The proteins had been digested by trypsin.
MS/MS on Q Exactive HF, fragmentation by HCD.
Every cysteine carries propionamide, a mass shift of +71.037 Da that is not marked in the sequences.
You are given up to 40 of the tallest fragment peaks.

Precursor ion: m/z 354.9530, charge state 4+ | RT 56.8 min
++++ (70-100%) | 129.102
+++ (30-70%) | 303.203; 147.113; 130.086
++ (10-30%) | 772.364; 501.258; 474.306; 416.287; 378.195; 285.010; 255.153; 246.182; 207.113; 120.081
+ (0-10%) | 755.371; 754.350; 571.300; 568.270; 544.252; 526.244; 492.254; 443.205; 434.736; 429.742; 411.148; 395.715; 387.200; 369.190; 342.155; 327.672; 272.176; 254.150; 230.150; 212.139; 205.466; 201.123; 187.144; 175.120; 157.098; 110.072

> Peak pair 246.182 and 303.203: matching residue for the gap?
Delta = 57.021; match: glycine (G) (residue mass 57.021).

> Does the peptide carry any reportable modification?
None to report.

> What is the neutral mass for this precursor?
First m/z − 1.00728, then × 4: 1415.783 Da.

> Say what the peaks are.
| m/z | ion |
|---|---|
| 110.07 | Imm-H |
| 120.08 | Imm-F |
| 129.10 | y1-H2O |
| 130.09 | y1-NH3 |
| 147.11 | y1 |
| 157.10 | internal GV |
| 212.14 | b2-H2O |
| 230.15 | b2 |
| 246.18 | y2 |
| 303.20 | y3 |
| 327.67 | b6-H2O^2 |
| 342.16 | internal GFH |
| 378.20 | b7-H2O^2 |
| 387.20 | b7^2 |
| 416.29 | y4 |
| 434.74 | b8-H2O^2 |
| 443.21 | internal GFHT |
| 492.25 | b9-H2O^2 |
| 501.26 | b9^2 |
| 571.30 | b5 |

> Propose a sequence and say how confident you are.
TKGFHTTIDIGVK - 0.99

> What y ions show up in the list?
y1, y2, y3 and y4.